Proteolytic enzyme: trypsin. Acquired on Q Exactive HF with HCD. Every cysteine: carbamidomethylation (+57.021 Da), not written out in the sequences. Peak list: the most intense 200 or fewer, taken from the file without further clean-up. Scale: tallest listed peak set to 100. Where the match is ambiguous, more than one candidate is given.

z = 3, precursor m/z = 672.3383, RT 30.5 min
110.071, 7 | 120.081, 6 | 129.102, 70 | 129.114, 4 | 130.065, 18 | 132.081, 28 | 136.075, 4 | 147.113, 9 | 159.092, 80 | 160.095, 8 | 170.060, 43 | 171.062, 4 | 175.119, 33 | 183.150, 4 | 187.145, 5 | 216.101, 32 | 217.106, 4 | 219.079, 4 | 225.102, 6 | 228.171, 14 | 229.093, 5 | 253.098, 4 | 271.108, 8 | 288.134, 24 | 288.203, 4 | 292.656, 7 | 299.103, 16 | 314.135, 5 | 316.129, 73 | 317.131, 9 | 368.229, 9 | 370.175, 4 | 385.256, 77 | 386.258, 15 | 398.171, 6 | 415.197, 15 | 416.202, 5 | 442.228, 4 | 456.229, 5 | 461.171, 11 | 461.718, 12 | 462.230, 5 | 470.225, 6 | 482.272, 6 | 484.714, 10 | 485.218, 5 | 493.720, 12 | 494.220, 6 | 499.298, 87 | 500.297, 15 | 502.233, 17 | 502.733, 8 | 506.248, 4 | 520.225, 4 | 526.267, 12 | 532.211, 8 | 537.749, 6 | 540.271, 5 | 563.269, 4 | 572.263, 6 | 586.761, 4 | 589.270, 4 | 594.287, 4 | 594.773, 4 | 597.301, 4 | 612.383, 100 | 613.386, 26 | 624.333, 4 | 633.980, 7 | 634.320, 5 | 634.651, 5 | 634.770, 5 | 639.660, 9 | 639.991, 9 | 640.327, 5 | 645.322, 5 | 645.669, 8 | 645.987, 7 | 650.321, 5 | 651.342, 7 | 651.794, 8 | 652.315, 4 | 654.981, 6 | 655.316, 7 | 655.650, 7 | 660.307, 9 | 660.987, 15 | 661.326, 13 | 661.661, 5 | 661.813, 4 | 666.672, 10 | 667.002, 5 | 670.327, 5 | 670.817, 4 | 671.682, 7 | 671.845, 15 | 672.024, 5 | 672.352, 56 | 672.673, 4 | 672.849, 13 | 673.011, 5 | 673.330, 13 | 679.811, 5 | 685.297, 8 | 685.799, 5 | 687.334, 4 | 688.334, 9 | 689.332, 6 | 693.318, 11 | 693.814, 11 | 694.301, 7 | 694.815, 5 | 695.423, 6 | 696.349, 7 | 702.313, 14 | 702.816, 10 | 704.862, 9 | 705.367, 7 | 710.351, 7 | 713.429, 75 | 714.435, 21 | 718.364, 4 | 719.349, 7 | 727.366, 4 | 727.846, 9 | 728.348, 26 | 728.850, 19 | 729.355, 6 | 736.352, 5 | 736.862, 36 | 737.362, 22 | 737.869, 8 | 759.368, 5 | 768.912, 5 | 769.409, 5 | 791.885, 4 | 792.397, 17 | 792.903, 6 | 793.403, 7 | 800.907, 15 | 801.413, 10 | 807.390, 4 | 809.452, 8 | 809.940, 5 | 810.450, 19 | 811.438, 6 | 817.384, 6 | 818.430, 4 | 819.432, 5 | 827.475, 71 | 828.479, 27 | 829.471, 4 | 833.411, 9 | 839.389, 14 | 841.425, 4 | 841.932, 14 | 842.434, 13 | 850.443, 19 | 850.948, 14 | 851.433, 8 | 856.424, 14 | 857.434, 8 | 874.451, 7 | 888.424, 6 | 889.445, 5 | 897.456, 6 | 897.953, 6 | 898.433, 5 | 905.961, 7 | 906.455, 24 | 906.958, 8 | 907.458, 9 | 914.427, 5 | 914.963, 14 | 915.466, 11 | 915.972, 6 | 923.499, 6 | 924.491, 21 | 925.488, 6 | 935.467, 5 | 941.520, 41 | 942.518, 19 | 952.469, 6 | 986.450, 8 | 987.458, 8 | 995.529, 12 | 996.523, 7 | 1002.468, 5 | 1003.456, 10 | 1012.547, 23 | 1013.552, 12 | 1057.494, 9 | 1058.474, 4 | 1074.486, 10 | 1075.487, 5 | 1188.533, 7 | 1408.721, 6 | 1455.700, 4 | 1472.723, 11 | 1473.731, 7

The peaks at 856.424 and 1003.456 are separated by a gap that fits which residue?
The residue matching the gap of 147.032 is methionine (M) with oxidation, residue mass 147.035.

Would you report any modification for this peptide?
Yes, namely oxidation on M8.

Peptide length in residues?
Peptide length = 17 residues.

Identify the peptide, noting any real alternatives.
WEVKPSEM[Oxidation]ANNTLNPIR (almost certain)

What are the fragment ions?
175.119 → y_1 +R
288.203 → y_2 +I
385.256 → y_3 +P
499.298 → y_4 +N
612.383 → y_5 +L
713.429 → y_6 +T
827.475 → y_7 +N
941.520 → y_8 +N
1012.547 → y_9 +A
688.334 → y_12(2+) +SEM[Oxidation]
1472.723 → y_13 +P
736.862 → y_13(2+)
800.907 → y_14(2+) +K
850.443 → y_15(2+) +V
914.963 → y_16(2+) +E
316.129 → b_2 +WE
415.197 → b_3 +V
856.424 → b_7
1003.456 → b_8 +M[Oxidation]
502.233 → b_8(2+)
1074.486 → b_9 +A
537.749 → b_9(2+)
1188.533 → b_10 +N
594.773 → b_10(2+)
651.794 → b_11(2+) +N
702.313 → b_12(2+) +T
368.229 → y_3-17
482.272 → y_4-17
695.423 → y_6-18
810.450 → y_7-17
923.499 → y_8-18
924.491 → y_8-17
995.529 → y_9-17
1408.721 → y_13-64
1455.700 → y_13-17
704.862 → y_13-64(2+)
728.348 → y_13-17(2+)
768.912 → y_14-64(2+)
792.397 → y_14-17(2+)
841.932 → y_15-17(2+)
905.961 → y_16-18(2+)
906.455 → y_16-17(2+)
526.267 → b_4-17
710.351 → b_6-17
839.389 → b_7-17
493.720 → b_8-17(2+)
693.318 → b_12-18(2+)
288.134 → a_2
219.079 → int. M[Oxidation]A
228.171 → int. VK
229.093 → int. NN
314.135 → int. PSE
442.228 → int. KPSE
461.171 → int. PSEM[Oxidation]
129.114 → Imm-R
159.092 → Imm-W
160.095 → Imm-W isotope
317.131 → b_2 isotope
386.258 → y_3 isotope
416.202 → b_3 isotope
494.220 → b_8-17(2+) isotope
500.297 → y_4 isotope
502.733 → b_8(2+) isotope
613.386 → y_5 isotope
693.814 → b_12-18(2+) isotope
702.816 → b_12(2+) isotope
705.367 → y_13-64(2+) isotope
714.435 → y_6 isotope
728.850 → y_13-17(2+) isotope
729.355 → y_13-17(2+) 2nd isotope
737.362 → y_13(2+) isotope
737.869 → y_13(2+) 2nd isotope
769.409 → y_14-64(2+) isotope
792.903 → y_14-17(2+) isotope
793.403 → y_14-17(2+) 2nd isotope
801.413 → y_14(2+) isotope
828.479 → y_7 isotope
842.434 → y_15-17(2+) isotope
850.948 → y_15(2+) isotope
857.434 → b_7 isotope
906.958 → y_16-17(2+) isotope
907.458 → y_16-17(2+) 2nd isotope
915.466 → y_16(2+) isotope
915.972 → y_16(2+) 2nd isotope
925.488 → y_8-17 isotope
942.518 → y_8 isotope
1013.552 → y_9 isotope
1075.487 → b_9 isotope
1473.731 → y_13 isotope

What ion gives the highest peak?
The m/z 612.383 peak is y_5, meaning the last 5 residues (LNPIR), charge 1+.

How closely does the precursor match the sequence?
Against the calculated m/z of 672.3387, the error is -0.6 ppm.

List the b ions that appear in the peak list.
b2, b3, b7, b8, b9, b10, b11 and b12.

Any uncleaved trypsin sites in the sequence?
It has none.